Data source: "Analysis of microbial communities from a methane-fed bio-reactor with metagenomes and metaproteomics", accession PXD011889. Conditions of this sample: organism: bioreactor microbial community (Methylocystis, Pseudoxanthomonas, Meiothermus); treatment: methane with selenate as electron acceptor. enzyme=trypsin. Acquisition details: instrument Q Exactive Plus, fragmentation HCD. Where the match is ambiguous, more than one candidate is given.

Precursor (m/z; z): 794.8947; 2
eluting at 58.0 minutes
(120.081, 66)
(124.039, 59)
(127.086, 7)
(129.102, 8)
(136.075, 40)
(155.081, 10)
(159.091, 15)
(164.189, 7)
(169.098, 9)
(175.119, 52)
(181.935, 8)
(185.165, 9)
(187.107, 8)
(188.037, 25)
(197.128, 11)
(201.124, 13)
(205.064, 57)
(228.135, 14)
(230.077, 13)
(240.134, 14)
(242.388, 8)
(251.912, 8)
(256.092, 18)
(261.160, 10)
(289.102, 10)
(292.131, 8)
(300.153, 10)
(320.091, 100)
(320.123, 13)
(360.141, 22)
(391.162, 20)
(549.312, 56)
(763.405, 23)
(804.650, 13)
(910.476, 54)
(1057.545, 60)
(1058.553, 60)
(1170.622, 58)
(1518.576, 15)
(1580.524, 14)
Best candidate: GM[+15.9949]DVLFFVDNIFR
Confidence in the match: high, 99%
PTMs: oxidation on M2 | Intensity explained: 63% | Cleavages seen: 8 of 12 | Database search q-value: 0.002 | Protein: ATP synthase subunit beta (atpD, A0A3G8M5E6) | Residues: 245-257 | Measured neutral mass: 1587.775 Da
Matched peaks: 175.119 y1 | 549.312 y4 | 763.405 y6 | 910.476 y7 | 1057.545 y8 | 1170.622 y9 | 205.064 b2 | 320.091 b3 | 256.092 b3-CH4SO | 228.135 int. NI | 230.077 int. DN | 261.160 int. LF | 120.081 F immonium | 1058.553 y8+i